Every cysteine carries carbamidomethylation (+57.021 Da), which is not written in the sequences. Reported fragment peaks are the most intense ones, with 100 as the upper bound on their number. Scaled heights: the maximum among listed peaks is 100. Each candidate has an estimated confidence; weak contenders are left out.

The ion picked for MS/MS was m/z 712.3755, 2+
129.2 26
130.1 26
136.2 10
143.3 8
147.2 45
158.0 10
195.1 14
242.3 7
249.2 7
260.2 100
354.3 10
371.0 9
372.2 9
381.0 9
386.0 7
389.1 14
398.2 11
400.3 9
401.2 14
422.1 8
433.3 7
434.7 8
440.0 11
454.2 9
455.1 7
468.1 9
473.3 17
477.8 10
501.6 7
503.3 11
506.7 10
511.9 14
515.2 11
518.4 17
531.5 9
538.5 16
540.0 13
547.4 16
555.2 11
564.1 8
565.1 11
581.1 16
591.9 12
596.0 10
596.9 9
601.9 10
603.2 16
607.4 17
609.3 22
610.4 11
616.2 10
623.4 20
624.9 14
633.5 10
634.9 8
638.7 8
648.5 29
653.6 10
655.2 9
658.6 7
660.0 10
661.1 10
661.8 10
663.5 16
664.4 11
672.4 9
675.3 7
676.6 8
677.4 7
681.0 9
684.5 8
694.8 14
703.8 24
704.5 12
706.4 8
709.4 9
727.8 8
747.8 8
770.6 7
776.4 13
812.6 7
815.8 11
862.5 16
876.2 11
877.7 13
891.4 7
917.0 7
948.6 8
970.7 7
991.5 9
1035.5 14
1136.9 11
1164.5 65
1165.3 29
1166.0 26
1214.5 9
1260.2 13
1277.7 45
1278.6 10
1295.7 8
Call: LYREDVTASEIK, 0.99
Mods: none
Bond coverage: 9 of 11
Source protein: Sulfite reductase [NADPH] hemoprotein beta-component (cysI, A9W4X6)
Species: Methylorubrum extorquens
Residues the ladder does not order: L1-R3
Peak annotations:
- imm. Y, 136.2
- y1, 147.2
- y2-H2O, 242.3
- a2, 249.2
- y2, 260.2
- b3, 433.3
- y5, 547.4
- y6, 648.5
- b5, 677.4
- b6, 776.4
- y8, 862.5
- b8, 948.6
- y9, 991.5
- b9, 1035.5
- b10, 1164.5
- b11, 1277.7
- b11 isotope, 1278.6

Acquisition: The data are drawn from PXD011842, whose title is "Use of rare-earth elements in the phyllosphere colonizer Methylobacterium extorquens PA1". Sample species: Methylorubrum extorquens PA1. The sample: strain: PA1; material: bacterial cells. Proteolytic enzyme: trypsin. Acquisition: HCD on Orbitrap Fusion. MS2 resolution: low (0.5 m/z tolerance).